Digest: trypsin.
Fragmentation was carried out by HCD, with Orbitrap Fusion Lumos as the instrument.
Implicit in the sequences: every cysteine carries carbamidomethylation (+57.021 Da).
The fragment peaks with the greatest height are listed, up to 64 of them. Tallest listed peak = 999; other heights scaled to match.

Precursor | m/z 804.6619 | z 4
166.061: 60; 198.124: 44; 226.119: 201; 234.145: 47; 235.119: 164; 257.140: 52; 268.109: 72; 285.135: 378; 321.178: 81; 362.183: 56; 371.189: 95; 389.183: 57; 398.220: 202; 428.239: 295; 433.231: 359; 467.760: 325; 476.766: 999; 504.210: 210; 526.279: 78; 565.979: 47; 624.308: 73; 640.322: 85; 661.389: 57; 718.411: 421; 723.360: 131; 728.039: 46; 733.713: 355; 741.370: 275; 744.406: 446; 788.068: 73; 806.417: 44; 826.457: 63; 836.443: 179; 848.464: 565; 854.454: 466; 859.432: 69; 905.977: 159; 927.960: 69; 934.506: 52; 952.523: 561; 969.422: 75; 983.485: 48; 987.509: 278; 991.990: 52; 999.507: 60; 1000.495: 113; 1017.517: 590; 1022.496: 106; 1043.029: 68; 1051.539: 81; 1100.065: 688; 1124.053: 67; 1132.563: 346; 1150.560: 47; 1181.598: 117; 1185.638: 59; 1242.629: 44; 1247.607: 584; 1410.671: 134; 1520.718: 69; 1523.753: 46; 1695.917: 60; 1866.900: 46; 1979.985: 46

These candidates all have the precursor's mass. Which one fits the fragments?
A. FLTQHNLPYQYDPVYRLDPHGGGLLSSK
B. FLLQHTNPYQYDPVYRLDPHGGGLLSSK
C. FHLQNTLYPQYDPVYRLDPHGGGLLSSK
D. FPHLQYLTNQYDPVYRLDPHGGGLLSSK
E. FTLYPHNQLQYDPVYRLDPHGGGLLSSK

C, i.e. FHLQNTLYPQYDPVYRLDPHGGGLLSSK. Tally of matched b and y ions: 21 for A, 19 for B, 28 for C, 16 for D and 16 for E.

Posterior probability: 99%
Annotated peaks:
  198.124 internal-PQ-28
  226.119 internal-PQ
  234.145 y2
  235.119 internal-PH
  257.140 a2
  285.135 b2
  321.178 y3
  362.183 b6-18^2
  371.189 b6^2
  389.183 internal-YPQ
  398.220 b3
  428.239 y9^2
  467.760 y10-18^2
  476.766 y10^2
  504.210 internal-PQYD
  526.279 b4
  565.979 y16^3
  640.322 b5
  661.389 y7
  718.411 y8
  723.360 b6-18
  733.713 y20^3
  741.370 b6
  744.406 internal-PVYRLD
  788.068 y21^3
  826.457 a7
  836.443 b7-18
  848.464 y16^2
  854.454 b7
  905.977 y17^2
  934.506 y10-18
  952.523 y10
  987.509 y18^2
  999.507 b8-18
  1000.495 b8-17
  1017.517 b8
  1043.029 y19-17^2
  1051.539 y19^2
  1100.065 y20^2
  1124.053 b18-17^2
  1132.563 b18^2
  1181.598 y21^2
  1242.629 b10
  1520.718 b12
  1695.917 y16